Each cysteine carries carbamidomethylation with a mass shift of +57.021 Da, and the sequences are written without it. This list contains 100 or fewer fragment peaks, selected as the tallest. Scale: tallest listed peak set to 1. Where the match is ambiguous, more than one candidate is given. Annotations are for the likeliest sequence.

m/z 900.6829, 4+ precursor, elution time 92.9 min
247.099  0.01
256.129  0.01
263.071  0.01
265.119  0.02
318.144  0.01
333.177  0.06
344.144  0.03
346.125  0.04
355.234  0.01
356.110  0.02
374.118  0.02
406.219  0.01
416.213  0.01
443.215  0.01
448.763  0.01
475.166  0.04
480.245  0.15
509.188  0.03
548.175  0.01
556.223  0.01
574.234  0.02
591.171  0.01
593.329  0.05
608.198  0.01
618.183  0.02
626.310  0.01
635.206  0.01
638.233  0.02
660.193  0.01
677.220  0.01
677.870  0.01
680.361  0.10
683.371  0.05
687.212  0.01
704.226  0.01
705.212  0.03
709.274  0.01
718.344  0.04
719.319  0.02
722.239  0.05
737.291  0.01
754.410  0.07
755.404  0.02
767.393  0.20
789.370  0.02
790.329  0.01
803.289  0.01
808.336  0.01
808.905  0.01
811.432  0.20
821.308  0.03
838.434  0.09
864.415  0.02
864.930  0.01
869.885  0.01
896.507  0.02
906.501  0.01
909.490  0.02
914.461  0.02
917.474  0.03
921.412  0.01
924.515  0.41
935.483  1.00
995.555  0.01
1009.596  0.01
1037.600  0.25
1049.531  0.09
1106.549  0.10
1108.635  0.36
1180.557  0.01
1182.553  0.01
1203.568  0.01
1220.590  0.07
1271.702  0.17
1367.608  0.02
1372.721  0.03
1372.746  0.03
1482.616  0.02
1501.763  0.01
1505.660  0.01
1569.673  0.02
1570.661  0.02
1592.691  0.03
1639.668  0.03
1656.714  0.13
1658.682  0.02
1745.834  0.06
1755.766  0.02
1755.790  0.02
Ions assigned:
* 333.177 = y3 +DAK
* 480.245 = y4 +F
* 593.329 = y5 +I
* 680.361 = y6 +S
* 767.393 = y7 +S
* 838.434 = y8 +A
* 935.483 = y9 +P
* 1049.531 = y10 +N
* 1106.549 = y11 +G
* 1220.590 = y12 +N
* 1569.673 = y15 +SDM(+15.99)
* 1656.714 = y16 +S
* 1755.790 = y17 +V
* 416.213 = b4
* 683.371 = b7 +GPL
* 754.410 = b8 +A
* 811.432 = b9 +G
* 406.219 = b9 2+
* 924.515 = b10 +I
* 1037.600 = b11 +L
* 1108.635 = b12 +A
* 1271.702 = b13 +Y
* 1372.746 = b14 +T
* 808.905 = b16 2+ +ED
* 917.474 = y9-H2O
* 1203.568 = y12-NH3
* 869.885 = y17-NH3 2+
* 906.501 = b10-H2O
* 677.870 = b14-H2O 2+
* 914.461 = b18-NH3 2+
* 1009.596 = a11
* 256.129 = internal-PAS
* 263.071 = internal-DM(+15.99)
* 265.119 = internal-YT
* 344.144 = internal-DEV
* 346.125 = internal-TED
* 355.234 = internal-LAGI
* 356.110 = internal-EDE-H2O
* 374.118 = internal-EDE
* 443.215 = internal-DEVV
* 475.166 = internal-TEDE
* 509.188 = internal-YTED
Interpretation: KASEGPLAGILAYTEDEVVSSDM(+15.99)NGNPASSIFDAK (0.99)
PTMs: oxidation on M23; Formula: C154H243N39O58S; Calculated mass: 3598.6985 Da; Explained intensity: 82%; Source protein: Glyceraldehyde-3-phosphate dehydrogenase (GPD, Q8WZN0); Protein positions: 263-297; Measured neutral mass: 3598.702 Da; Order not shown by the fragments: K1-E4, G5-L7, E15-D16, E17-V18, S21-M23, D33-K35

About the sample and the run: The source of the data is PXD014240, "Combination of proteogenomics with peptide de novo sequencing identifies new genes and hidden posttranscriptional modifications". Organism(s): Sordaria macrospora. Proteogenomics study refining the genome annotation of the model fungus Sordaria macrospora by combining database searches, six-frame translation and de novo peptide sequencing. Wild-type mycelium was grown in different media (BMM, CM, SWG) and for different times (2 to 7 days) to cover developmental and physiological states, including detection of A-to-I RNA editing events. Conditions of this sample: strain: R19027 (wild type); genotype: wild type; genome: PRJNA391581; material: mycelium; time: 7 days; medium: BMM liquid medium; method: trypsin digestion, pH 8. Protein cleavage by trypsin.